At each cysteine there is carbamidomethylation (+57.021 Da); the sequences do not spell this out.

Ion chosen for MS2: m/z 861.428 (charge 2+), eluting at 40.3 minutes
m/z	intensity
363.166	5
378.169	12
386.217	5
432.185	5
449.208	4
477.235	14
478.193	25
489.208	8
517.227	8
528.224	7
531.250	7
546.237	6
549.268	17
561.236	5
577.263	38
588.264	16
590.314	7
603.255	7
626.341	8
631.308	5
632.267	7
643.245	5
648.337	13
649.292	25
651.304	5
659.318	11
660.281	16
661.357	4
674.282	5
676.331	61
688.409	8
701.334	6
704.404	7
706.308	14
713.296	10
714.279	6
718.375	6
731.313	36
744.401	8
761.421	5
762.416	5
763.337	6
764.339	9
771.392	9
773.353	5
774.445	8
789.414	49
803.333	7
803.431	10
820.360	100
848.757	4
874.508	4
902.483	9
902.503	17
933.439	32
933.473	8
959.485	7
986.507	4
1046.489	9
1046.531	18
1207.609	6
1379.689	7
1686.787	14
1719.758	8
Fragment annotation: 363.166 b(3)+, 378.169 int(YDV), 477.235 int(YDVV), 478.193 b(4)+, 489.208 int(PGGYN), 549.268 a(5)+, 577.263 b(5)+, 632.267 y(7)-NH3+, 648.337 a(6)+, 649.292 y(7)+, 676.331 b(6)+, 706.308 y(8)+, 761.421 a(7)+, 763.337 y(9)+, 771.392 b(7)-H2O+, 789.414 b(7)+, 803.333 y(10)-NH3+, 820.360 y(10)+, 874.508 a(8)+, 902.503 b(8)+, 933.439 y(11)+, 1046.531 y(12)+
Top hit: AQYDVVIIGGGPGGYNAA
Assignment confidence: 0.99
Chemical formula: C77H116N20O25 | Explained intensity: 59% | Cleavages seen: 9 of 17 | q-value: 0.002 | Protein: Dihydrolipoyl dehydrogenase (CCNA_00346, A0A0H3C3C8) | Neutral mass: 1720.841 Da | Order not shown by the fragments: A1-Y3, P12-A18

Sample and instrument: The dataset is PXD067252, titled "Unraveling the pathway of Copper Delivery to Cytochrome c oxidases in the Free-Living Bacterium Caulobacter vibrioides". The sample was taken from Caulobacter vibrioides NA1000. Cleavage enzyme: trypsin. Run on timsTOF Pro.